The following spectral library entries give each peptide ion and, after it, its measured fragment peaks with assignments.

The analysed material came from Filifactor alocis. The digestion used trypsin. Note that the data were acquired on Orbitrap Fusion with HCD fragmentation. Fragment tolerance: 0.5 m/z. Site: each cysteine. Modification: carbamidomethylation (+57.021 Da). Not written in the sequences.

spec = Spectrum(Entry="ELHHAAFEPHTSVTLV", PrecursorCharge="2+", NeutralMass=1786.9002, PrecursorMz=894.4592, mz=np.array([235.10, 362.19, 380.11, 381.19, 489.31, 517.17, 571.37, 576.84, 580.79, 585.43, 588.25, 589.29, 626.82, 636.23, 646.21, 649.03, 652.43, 659.35, 661.36, 662.40, 670.57, 679.34, 680.11, 693.18, 705.03, 706.13, 711.08, 719.66, 720.27, 720.87, 728.97, 761.40, 762.20, 770.44, 771.45, 773.16, 774.02, 779.42, 797.34, 806.36, 813.86, 818.04, 821.74, 827.05, 827.78, 835.52, 836.65, 853.36, 854.40, 876.74, 877.54, 885.64, 917.45, 935.33, 936.40, 1129.41, 1169.51, 1200.37, 1201.51, 1253.51, 1271.50, 1272.56, 1408.63, 1409.59]), intensity=np.array([8, 17, 46, 15, 13, 22, 12, 7, 11, 18, 30, 11, 16, 19, 8, 9, 10, 14, 26, 7, 42, 27, 12, 12, 7, 16, 28, 27, 21, 15, 20, 39, 8, 100, 21, 9, 17, 47, 12, 20, 10, 13, 9, 33, 11, 15, 26, 26, 12, 12, 8, 38, 11, 50, 20, 7, 8, 9, 10, 8, 17, 11, 17, 13]), ann=["", "b3-18", "b3", "b3+i", "", "b4", "", "", "", "b10(2+)", "b5", "b5+i", "", "y12(2+) or b11(2+)", "", "", "", "b6", "", "", "", "b12(2+)", "", "", "y13(2+)", "", "", "", "", "", "b13(2+)", "", "", "b14-18(2+)", "", "", "", "b14(2+)", "", "b7", "", "", "", "", "", "", "", "y8", "y8+i", "", "", "parent-18(2+)", "", "b8", "b8+i", "y10", "b10", "", "", "", "y12", "y12+i", "y13", "y13+i"])
Assignment confidence: firm, 99%

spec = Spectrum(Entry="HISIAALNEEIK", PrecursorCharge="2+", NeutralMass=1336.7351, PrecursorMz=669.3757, mz=np.array([147.05, 173.15, 178.05, 206.20, 222.38, 223.09, 229.10, 244.12, 249.18, 251.06, 251.96, 260.20, 272.03, 281.14, 285.00, 290.09, 326.95, 338.21, 343.06, 357.99, 360.05, 361.05, 373.02, 433.17, 459.16, 474.94, 486.09, 518.41, 593.35, 599.15, 628.03, 629.74, 632.30, 660.91, 663.20, 664.34, 678.31, 680.44, 706.30, 707.12, 722.24, 792.43, 794.84, 811.26, 816.41, 817.48, 820.41, 829.44, 887.42, 917.30, 949.43, 1000.45, 1001.39, 1005.38, 1061.37, 1062.47, 1078.42, 1079.26, 1087.46, 1088.45, 1089.46, 1191.70, 1200.51, 1201.49]), intensity=np.array([15, 5, 5, 6, 4, 100, 9, 10, 6, 67, 6, 8, 4, 4, 5, 4, 4, 6, 5, 5, 6, 4, 5, 9, 5, 7, 4, 4, 8, 5, 4, 5, 5, 8, 6, 4, 5, 5, 5, 7, 7, 7, 5, 5, 17, 6, 8, 4, 24, 8, 7, 15, 5, 5, 4, 5, 11, 6, 97, 56, 4, 5, 12, 7]), ann=["y1", "", "", "", "", "a2", "", "", "", "b2", "", "y2", "", "", "", "", "", "b3", "", "", "", "", "", "b4-18", "", "", "", "", "b6", "", "", "", "y5", "", "", "", "", "", "b7", "", "", "a8", "", "", "y7", "y7+i", "b8", "", "y8", "", "b9", "y9", "y9+i", "", "b10-17", "", "b10", "b10+i", "y10", "y10+i", "", "b11", "y11", "y11+i"])
Assignment confidence: firm, 99%

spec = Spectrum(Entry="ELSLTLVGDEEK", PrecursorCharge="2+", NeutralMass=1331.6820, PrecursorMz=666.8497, mz=np.array([173.14, 184.93, 197.10, 201.11, 215.06, 221.11, 224.99, 225.95, 239.05, 243.11, 244.09, 276.10, 284.18, 294.23, 302.11, 307.97, 312.11, 313.20, 330.16, 340.91, 346.23, 354.97, 358.90, 364.22, 379.18, 397.29, 405.15, 415.19, 425.30, 428.92, 444.67, 467.82, 495.96, 503.28, 508.18, 509.21, 520.20, 524.84, 526.27, 536.65, 544.27, 577.30, 578.22, 588.16, 620.29, 621.43, 625.34, 676.20, 677.19, 693.52, 720.27, 729.27, 745.34, 789.37, 790.44, 809.20, 836.35, 860.30, 890.34, 891.34, 1003.34, 1089.75, 1090.45, 1091.49]), intensity=np.array([17, 10, 18, 19, 63, 9, 18, 9, 12, 30, 8, 13, 16, 12, 8, 9, 21, 9, 24, 36, 8, 15, 28, 9, 16, 19, 8, 14, 16, 15, 10, 10, 10, 8, 39, 8, 14, 16, 40, 8, 8, 69, 36, 13, 9, 10, 8, 42, 26, 12, 9, 8, 9, 60, 15, 10, 9, 9, 100, 37, 22, 10, 81, 42]), ann=["", "", "", "", "a2", "", "b2-18", "", "", "b2", "", "y2", "", "", "a3", "", "b3-18", "", "b3", "", "", "", "", "", "", "", "y3", "a4", "b4-18", "", "", "", "", "y4-17", "", "", "y4", "", "b5-18", "y10-18(2+)", "b5", "y5", "", "", "", "", "", "y6", "", "", "", "", "", "y7", "y7+i", "", "", "", "y8", "y8+i", "y9", "", "y10", "y10+i"])
Assignment confidence: firm, 99%